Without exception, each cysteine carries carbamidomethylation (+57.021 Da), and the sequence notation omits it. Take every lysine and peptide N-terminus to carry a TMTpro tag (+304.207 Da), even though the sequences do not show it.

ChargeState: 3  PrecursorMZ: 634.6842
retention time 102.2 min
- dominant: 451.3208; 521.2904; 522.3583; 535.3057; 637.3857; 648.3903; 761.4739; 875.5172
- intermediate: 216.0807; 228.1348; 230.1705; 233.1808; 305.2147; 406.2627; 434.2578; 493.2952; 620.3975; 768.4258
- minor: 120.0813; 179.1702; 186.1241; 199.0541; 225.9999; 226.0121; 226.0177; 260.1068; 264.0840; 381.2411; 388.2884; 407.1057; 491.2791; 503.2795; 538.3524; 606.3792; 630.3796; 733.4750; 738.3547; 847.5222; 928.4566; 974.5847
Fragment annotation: 451.3208 [y1]; 522.3583 [y2]; 637.3857 [y3]; 768.4258 [y4]; 928.4566 [y5]; 406.2627 [b1]; 535.3057 [b2]; 648.3903 [b3]; 761.4739 [b4]; 875.5172 [b5]; 974.5847 [b6]; 630.3796 [b3-H2O]; 620.3975 [a3]; 733.4750 [a4]; 847.5222 [a5]; 228.1348 [internal LN]; 260.1068 [internal VC]; 407.1057 [internal CMD]; 305.2147 [cleaved tag]
Assignment: TELLNVCMDAK
How sure: very high, 99%
Modifications: only the fixed ones | Monoisotopic mass: 1901.0248 Da | Precursor mass error: +3.2 ppm | Matched intensity: 70% | Cleavages seen: 10 of 10 | Protein: Folate receptor 1 (Adult), isoform CRA_b (Folr1, A6I6X2) | Location: 29-39 | Measured neutral mass: 1901.031 Da | Order taken from the database: none

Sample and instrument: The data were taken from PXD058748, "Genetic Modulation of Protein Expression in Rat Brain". Sample source (organism): Rattus norvegicus. Conditions of this sample: material: whole brain. Proteins were proteolysed with trypsin. How were the spectra acquired? On Orbitrap Fusion, using HCD.